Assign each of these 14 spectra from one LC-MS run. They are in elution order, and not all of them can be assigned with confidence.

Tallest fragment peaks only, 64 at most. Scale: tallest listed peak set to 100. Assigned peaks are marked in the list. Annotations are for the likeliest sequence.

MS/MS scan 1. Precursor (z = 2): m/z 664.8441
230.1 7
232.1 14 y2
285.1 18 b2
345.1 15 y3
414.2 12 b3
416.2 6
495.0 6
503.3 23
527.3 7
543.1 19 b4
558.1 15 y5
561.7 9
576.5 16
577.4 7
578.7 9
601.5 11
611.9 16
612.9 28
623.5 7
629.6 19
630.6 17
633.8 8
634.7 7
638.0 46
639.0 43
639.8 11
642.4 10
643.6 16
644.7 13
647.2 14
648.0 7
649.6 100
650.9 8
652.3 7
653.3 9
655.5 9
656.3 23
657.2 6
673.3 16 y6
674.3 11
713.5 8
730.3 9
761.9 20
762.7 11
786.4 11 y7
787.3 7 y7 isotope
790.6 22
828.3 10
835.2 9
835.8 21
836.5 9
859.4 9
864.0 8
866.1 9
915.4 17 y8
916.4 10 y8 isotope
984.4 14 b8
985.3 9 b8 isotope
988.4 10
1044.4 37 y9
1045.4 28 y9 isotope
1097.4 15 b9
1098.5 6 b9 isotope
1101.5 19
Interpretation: (+57.02)-VQEEIDNVIGR
How sure: 75%

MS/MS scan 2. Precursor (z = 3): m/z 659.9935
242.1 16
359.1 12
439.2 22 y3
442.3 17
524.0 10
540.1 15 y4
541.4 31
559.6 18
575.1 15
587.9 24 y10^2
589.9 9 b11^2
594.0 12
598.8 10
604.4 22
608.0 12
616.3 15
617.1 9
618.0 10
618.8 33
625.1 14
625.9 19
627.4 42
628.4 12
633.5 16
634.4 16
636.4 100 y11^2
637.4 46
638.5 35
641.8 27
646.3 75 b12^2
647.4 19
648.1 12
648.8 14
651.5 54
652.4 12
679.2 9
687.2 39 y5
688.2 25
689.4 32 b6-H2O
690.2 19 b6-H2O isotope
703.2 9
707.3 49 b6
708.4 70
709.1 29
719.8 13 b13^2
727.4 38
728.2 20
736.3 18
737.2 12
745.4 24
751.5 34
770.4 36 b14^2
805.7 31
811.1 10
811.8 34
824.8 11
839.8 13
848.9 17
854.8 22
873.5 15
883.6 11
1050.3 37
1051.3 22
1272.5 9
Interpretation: (+57.02)-IHGQTIPSDGDIFTYTR
How sure: 20%
Not ruled out: IH(+57.02)GQTIPSDGDIFTYTR, 10%
The site of the modification is ambiguous.

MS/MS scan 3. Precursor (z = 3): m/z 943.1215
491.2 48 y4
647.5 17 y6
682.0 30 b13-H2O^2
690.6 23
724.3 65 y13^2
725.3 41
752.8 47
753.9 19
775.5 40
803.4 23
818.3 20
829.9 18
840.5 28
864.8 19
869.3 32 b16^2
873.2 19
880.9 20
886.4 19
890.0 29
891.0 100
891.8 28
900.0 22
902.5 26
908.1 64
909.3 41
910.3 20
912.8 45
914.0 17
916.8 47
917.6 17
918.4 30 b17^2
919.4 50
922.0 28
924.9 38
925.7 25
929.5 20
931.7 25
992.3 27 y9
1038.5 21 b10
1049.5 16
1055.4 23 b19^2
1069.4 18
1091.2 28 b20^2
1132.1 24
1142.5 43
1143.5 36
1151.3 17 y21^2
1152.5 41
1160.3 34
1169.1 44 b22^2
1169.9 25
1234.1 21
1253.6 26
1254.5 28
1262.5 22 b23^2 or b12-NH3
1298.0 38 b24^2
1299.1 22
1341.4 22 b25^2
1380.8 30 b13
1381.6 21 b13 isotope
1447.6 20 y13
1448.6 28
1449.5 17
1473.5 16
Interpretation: (+57.02)-VAAVETEHGSIQTPC(+57.02)VVNC(+57.02)AGVWASK
How sure: 25%
Not ruled out: VAAVETEH(+57.02)GSIQTPC(+57.02)VVNC(+57.02)AGVWASK, 5%
The site of the modification is ambiguous.

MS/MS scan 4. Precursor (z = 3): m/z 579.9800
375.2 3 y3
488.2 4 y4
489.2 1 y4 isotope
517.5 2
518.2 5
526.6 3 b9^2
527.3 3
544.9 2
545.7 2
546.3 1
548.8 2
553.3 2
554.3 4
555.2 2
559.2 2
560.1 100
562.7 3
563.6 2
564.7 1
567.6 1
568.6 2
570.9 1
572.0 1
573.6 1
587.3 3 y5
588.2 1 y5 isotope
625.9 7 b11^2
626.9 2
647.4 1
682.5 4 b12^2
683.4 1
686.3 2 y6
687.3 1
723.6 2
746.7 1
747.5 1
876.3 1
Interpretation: (+57.02)-LLHDC(+57.02)GLSVVVLEAR
How sure: 25%
Not ruled out: LLH(+57.02)DC(+57.02)GLSVVVLEAR, 5%
The site of the modification is ambiguous.

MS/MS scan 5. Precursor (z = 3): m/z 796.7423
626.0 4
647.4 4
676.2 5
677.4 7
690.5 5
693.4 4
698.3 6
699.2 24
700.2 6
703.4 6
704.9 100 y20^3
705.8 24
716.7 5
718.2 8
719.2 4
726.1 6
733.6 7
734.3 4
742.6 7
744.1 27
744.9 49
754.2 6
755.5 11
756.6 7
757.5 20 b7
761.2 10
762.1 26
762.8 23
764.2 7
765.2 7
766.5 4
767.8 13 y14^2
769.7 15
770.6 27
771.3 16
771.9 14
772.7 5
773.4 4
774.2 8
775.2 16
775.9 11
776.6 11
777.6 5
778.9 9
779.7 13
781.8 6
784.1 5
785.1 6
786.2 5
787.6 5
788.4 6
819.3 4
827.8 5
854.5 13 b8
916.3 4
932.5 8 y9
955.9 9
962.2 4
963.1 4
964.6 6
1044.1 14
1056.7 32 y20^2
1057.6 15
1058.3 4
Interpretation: YLPSPAKPDPNLYNTLDLN(+0.98)GGK
How sure: 20%
Not ruled out: YLPSPAKPDPNLYN(+0.98)TLDLNGGK, 10%
The site of the modification is ambiguous.

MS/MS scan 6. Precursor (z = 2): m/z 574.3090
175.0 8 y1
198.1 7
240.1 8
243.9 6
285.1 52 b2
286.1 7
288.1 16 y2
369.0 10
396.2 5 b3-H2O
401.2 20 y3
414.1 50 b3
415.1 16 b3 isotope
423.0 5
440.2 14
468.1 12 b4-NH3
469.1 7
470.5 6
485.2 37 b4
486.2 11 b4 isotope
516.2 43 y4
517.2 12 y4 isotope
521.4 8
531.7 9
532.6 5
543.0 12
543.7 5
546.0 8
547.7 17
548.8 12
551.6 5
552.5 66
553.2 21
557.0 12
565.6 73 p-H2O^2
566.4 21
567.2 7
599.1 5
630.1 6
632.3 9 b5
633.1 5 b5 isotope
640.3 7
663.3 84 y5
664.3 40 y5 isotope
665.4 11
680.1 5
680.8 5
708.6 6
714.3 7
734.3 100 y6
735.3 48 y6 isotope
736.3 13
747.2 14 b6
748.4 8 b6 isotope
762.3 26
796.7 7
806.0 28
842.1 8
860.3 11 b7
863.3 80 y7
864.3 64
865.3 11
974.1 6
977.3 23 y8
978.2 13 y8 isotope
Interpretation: (+57.02)-INEAFDLLR
How sure: 85%

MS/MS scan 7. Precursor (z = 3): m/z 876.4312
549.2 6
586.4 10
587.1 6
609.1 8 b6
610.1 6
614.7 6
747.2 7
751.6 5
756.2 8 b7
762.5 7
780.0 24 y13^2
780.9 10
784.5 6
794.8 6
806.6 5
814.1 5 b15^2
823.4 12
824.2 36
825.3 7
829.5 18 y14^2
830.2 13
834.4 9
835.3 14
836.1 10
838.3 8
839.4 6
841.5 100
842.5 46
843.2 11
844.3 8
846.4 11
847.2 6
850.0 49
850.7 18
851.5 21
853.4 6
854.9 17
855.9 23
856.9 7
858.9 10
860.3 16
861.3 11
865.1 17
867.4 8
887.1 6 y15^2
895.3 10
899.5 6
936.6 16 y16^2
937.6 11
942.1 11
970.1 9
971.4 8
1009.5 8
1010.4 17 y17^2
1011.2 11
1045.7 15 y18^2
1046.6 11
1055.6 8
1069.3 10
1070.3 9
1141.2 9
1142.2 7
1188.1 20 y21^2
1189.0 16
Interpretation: DHGDLAFVDVPND(+57.02)SSFQIVKNPR
How sure: 20%
Not ruled out: DHGDLAFVDVPNDSSFQIVK(+57.02)NPR, 15%
The site of the modification is ambiguous.

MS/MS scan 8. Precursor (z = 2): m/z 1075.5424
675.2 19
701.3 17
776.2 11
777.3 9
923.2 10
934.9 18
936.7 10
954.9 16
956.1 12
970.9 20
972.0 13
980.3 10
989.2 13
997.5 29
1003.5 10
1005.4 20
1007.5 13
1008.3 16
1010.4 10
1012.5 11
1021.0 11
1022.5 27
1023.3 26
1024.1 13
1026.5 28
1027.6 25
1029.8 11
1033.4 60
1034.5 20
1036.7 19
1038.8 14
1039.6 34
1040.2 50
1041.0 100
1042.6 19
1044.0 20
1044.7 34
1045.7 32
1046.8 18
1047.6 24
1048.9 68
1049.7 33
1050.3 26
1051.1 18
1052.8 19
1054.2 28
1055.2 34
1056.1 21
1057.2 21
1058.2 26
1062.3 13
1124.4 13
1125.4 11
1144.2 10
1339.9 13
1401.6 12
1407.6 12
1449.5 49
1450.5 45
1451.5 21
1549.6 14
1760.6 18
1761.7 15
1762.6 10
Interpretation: no peptide assigned

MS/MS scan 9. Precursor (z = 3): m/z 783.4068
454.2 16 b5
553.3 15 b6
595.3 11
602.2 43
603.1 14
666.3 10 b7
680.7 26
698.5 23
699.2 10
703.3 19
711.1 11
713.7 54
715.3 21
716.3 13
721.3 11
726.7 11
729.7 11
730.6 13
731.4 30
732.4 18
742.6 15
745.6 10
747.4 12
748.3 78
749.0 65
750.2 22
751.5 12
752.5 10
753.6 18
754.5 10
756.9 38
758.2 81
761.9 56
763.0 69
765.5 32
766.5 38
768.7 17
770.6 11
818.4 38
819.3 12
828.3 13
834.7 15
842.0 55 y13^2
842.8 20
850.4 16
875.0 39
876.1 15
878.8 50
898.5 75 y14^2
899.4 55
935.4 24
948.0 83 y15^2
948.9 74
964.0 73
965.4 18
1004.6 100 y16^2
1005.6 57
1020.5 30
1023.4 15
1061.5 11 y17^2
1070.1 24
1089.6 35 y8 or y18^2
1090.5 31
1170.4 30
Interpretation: VAGLLVLNYSNDYNH(+57.02)WLATK
How sure: 25%
Not ruled out: VAGLLVLNYSND(+57.02)YNHWLATK, 10%
The site of the modification is ambiguous.

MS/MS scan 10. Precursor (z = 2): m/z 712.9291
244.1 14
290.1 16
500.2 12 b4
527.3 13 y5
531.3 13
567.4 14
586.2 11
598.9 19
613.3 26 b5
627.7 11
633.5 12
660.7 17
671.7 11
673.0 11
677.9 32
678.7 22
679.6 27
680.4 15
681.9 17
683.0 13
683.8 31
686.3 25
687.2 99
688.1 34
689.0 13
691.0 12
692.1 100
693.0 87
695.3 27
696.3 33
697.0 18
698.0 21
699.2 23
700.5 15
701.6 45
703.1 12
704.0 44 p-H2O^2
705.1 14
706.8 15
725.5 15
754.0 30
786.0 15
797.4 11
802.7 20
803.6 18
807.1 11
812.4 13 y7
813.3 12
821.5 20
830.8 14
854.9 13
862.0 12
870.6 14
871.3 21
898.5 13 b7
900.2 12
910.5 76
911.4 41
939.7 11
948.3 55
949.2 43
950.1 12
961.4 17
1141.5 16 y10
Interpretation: (+57.02)-ILTDIVWPVIAK
How sure: 40%

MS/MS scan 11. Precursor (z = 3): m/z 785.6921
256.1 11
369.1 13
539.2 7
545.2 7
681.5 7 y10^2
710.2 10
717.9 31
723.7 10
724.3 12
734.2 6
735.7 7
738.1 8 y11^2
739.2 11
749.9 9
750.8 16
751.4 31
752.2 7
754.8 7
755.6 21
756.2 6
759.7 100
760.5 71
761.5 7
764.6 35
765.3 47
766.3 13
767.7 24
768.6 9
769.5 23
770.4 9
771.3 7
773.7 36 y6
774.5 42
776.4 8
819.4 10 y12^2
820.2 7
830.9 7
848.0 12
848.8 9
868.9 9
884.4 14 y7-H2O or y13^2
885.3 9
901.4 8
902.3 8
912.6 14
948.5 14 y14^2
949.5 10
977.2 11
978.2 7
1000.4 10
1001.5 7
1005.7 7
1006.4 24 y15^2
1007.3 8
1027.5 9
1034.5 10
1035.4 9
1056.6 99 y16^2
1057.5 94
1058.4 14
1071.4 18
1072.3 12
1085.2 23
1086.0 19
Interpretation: (+57.02)-GETDEEYLWC(+57.02)IEQTLHFK
How sure: 25%
Not ruled out: GETD(+57.02)EEYLWC(+57.02)IEQTLHFK, 10%; GE(+57.02)TDEEYLWC(+57.02)IEQTLHFK, 5%; GETDEE(+57.02)YLWC(+57.02)IEQTLHFK, 5%
The site of the modification is ambiguous.

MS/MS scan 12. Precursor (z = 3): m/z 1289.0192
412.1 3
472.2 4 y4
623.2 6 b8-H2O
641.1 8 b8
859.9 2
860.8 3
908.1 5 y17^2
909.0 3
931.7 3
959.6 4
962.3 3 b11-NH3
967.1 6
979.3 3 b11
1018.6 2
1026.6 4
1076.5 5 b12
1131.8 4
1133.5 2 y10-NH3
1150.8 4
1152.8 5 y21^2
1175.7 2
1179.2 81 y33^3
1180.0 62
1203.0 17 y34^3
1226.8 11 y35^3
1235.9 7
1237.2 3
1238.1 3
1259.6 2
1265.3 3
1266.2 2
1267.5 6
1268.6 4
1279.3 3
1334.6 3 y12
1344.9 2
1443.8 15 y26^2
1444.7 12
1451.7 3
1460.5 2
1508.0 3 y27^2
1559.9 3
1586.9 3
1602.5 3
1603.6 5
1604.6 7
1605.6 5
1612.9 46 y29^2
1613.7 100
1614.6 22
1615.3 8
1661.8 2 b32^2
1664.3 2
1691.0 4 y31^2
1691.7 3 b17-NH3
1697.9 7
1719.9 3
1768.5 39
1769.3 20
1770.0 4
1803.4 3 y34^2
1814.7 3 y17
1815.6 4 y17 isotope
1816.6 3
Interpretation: TSAAPGGVPLQPQDLEFTKLPNGLVIASLEN(+0.98)YAPLSR
How sure: 80%

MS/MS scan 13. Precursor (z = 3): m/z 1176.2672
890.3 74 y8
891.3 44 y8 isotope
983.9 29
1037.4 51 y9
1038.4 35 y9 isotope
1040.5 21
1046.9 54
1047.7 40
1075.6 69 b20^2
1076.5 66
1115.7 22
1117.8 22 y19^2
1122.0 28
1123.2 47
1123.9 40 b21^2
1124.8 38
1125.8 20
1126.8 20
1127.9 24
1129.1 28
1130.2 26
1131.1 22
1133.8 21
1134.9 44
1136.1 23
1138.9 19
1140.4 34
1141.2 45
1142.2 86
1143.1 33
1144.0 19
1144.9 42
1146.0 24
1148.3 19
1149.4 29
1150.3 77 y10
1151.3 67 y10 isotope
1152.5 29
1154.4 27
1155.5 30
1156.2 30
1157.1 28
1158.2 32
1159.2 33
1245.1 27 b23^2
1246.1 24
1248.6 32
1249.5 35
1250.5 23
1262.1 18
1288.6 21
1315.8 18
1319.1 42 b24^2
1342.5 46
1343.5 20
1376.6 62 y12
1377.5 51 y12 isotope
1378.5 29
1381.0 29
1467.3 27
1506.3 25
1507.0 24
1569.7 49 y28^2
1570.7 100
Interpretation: ALGFPGIQIGSHINTWDLNDPELFPIYAAAER picked at isotope +1
How sure: 80%

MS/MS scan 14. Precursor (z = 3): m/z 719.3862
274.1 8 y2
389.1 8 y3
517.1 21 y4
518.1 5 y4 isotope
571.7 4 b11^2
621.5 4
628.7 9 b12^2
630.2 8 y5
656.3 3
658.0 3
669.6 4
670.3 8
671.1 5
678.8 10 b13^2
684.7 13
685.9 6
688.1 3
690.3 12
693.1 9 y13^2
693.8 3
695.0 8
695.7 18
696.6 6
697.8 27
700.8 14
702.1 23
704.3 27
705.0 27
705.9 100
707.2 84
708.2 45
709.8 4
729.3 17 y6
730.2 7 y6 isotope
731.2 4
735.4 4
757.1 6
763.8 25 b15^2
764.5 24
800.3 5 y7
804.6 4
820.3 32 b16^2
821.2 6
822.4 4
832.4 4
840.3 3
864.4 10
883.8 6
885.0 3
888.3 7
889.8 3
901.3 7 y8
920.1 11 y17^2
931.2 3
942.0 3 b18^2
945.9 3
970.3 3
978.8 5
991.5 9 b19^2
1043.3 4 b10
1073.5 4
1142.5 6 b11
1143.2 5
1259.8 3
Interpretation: N(+0.98)TTPDELLSAVLTAVLQDVR
How sure: 80%

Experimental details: Conditions of this sample: material: liver. Digestion protease: trypsin. Fragmentation type: CID. MS2 resolution: low (0.5 m/z tolerance).